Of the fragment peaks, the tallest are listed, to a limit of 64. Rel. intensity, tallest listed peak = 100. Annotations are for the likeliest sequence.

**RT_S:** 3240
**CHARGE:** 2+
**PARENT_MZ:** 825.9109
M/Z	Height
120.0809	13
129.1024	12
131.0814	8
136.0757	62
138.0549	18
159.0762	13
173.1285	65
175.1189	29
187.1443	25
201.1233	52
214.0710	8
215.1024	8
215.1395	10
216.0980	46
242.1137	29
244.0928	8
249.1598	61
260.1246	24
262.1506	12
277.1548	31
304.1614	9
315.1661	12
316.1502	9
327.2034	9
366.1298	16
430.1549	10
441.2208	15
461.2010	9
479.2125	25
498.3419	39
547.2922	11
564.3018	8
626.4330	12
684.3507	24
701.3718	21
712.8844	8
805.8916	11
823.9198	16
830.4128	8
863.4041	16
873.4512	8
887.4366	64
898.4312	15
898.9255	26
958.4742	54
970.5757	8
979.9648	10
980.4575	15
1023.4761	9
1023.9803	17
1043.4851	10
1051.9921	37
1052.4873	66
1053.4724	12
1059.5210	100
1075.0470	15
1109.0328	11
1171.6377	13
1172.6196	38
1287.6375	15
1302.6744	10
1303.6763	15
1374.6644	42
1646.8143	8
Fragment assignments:
175.1189,y1 +R
304.1614,y2 +E
441.2208,y3 +H
701.3718,y5 +FL
830.4128,y6 +E
887.4366,y7 +G
958.4742,y8 +A
1059.5210,y9 +T
1287.6375,y11 +DI
1374.6644,y12 +S
277.1548,b2 +LY
479.2125,b4 +SD
684.3507,y5-NH3
461.2010,b4-H2O
249.1598,a2
187.1443,int(IT-CO)
215.1395,int(IT)
316.1502,int(SDI)
366.1298,int(YSD)
120.0809,imm. F
136.0757,imm. Y
Proposed peptides: {"LYSDITAGEFLHER": "99%"}
Modified residues: none
Chemical formula: C74H111N19O24
Calculated mass: 1649.8049 Da
Intensity explained: 44%
Bonds covered: 11 of 13
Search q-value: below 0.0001
Observed mass: 1649.807 Da
Order not fixed by the main ion series: L1-Y2, F10-L11

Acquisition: Sample species: Maribacter sp. MAR_2009_72. Experimental condition: strain: MAR_2009_72 (DSM 29384); material: cells; medium: HaHa_100V with 0.3 g/L casamino acids; treatment: galactose; dose: 2 g/L; time: harvest at OD600 0.25. The peptides come from proteins digested with trypsin. Which instrument and fragmentation? Q Exactive HF and HCD.